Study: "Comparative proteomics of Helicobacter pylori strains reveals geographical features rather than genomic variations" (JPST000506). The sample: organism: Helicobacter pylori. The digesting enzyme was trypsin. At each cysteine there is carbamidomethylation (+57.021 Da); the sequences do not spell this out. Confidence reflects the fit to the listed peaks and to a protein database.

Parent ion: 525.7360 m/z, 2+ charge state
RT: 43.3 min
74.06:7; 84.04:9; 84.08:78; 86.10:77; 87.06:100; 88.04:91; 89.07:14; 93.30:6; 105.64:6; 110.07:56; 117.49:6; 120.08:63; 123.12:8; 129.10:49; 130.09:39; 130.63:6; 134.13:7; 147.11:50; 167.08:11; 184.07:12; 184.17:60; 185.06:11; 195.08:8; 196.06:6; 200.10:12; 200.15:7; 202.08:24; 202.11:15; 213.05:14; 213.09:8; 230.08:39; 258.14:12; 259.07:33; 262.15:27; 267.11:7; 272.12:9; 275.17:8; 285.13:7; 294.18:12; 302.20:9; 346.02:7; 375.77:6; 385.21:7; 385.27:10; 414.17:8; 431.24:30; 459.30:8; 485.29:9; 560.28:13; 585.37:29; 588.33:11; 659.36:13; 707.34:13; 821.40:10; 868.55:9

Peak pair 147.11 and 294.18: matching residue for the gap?
Observed difference: 147.07. Matching residue: phenylalanine (F). Residue mass: 147.07.

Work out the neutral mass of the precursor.
Neutral mass: 1049.457 Da; formula: (m/z − 1.00728) × 2.

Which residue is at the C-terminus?
That is lysine (K).

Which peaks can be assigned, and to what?
87.06 (a1), 88.04 (D immonium), 84.08 (K-17 immonium), 120.08 (F immonium), 110.07 (H immonium), 147.11 (y1), 129.10 (y1-18), 130.09 (y1-17), 230.08 (b2), 431.24 (y3), 202.08 (a2), 213.05 (b2-17), 707.34 (y5), 560.28 (y4), 294.18 (y2), 84.04 (E-18 immonium), 414.17 (int FEH)

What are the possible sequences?
NDNFEHFK [confident]

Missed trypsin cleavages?
None.

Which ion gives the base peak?
You are looking at a1 at m/z 87.06, which corresponds to the first residue (N), charge 1+, minus CO.